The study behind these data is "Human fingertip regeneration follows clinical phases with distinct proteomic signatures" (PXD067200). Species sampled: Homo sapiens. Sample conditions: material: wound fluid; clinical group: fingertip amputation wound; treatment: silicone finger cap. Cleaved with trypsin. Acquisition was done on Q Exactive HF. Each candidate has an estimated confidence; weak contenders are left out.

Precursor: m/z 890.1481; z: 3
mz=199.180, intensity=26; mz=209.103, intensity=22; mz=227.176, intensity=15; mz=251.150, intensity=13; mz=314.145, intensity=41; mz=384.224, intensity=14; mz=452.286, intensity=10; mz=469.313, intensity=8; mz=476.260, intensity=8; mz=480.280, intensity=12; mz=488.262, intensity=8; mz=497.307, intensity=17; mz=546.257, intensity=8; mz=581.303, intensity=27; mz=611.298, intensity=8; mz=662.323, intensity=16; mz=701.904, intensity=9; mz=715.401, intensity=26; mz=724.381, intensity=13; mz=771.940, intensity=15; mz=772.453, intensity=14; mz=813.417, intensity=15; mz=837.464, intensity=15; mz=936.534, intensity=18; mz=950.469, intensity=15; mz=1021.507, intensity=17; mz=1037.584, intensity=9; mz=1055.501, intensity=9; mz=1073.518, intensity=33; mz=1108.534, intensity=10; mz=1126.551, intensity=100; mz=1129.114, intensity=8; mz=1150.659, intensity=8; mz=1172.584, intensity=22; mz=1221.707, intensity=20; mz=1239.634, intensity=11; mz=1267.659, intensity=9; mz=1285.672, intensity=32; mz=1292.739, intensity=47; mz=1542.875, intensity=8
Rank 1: LLSHC[Carbamidomethyl]LLVTLAAHLPAEFTPAVHAS [99%]
PTMs: carbamidomethylation on C5 | Calculated mass: 2667.4207 Da | Precursor mass error: +0.7 ppm | Cleavages seen: 13 of 24 | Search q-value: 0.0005 | Protein: Hemoglobin subunit alpha (HBA1, P69905) | Location: 101-125 | Precursor neutral mass: 2667.422 Da | Peptide ends: one end was not made by the enzyme | Residues whose order the peaks leave open: S3-C5, P15-T19, P20-V22, H23-S25
Peak assignments:
y11 1126.551
b12 1292.739
y3 314.145
y6 581.303
a2 199.180
b13 2+ 715.401
int AH 209.103
b11 1221.707
b8 936.534
b7 837.464
b14 2+ 771.940
b2 227.176
int HL 251.150
b6 724.381
y12 1239.634
y11-H2O 1108.534
b9 1037.584
b10 1150.659
int PAEFT 546.257
b5 611.298
int PAVHA 476.260
b14 1542.875